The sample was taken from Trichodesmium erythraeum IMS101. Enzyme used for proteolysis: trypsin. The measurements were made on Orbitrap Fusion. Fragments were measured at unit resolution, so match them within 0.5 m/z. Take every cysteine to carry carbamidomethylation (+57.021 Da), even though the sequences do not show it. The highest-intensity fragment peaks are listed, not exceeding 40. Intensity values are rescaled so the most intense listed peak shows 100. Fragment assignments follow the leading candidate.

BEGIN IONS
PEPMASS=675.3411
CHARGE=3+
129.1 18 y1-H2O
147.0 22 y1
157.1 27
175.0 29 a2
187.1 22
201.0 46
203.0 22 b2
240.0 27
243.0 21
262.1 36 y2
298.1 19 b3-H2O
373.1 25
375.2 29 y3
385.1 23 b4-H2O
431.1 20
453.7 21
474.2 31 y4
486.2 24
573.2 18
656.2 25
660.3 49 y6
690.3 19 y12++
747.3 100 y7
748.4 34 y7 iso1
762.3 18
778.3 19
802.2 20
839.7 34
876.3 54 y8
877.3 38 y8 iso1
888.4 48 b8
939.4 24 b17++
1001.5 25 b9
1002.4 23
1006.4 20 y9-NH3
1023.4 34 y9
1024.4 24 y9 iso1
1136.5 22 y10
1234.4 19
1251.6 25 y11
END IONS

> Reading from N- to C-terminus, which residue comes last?
K, lysine.

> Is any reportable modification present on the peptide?
None to report.

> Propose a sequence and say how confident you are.
SDLSLEKDLFESGEVLDK
Certainty: 0.99
Lower-ranked matches: none found

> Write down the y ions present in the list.
y1, y2, y3, y4, y6, y7, y8, y9, y10, y11 and y12.

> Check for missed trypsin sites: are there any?
It contains 1, located after K7.